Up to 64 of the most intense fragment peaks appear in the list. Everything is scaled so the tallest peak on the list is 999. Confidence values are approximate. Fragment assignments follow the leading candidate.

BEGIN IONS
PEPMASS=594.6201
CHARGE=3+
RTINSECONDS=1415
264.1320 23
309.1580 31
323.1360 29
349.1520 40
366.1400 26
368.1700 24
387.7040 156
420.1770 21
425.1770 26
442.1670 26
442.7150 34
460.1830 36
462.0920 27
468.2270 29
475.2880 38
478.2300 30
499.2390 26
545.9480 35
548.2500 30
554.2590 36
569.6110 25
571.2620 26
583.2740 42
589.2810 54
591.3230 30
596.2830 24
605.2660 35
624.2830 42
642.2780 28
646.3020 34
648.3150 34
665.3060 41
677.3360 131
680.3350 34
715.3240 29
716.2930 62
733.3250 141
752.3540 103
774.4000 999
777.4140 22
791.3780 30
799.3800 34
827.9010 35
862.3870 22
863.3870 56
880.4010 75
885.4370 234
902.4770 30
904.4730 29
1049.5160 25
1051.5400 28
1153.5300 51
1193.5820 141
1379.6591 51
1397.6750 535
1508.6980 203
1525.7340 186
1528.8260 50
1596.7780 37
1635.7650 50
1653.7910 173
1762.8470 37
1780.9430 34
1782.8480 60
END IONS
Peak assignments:
mz,ion
349.15,internal GFSG
387.70,y_7++
425.18,b_6-NH3
475.29,y_4
571.26,b_7-H2O
589.28,b_7
677.34,y_6
715.32,b_9-H2O
716.29,b_9-NH3
733.33,b_9
774.40,y_7
862.39,b_10-H2O
880.40,b_10
885.44,y_8-NH3
1049.52,y_9
1193.58,y_11
1379.66,y_13-H2O
1397.68,y_13
1508.70,y_14-NH3
1525.73,y_14
1596.78,y_15
1635.77,b_17
1653.79,y_16
Peptide: GAGAQGFSGFQPSDAKEK (confident)
PTMs: none | Bond coverage: 11 of 17 | Order not shown by the fragments: G1-A2, G6-F7, S8-G9, S13-D14, A15-E17

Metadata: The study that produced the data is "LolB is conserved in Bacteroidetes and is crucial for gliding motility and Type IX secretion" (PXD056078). The sample was taken from Flavobacterium johnsoniae. For digestion, trypsin was used. Instrument for these spectra: timsTOF Pro.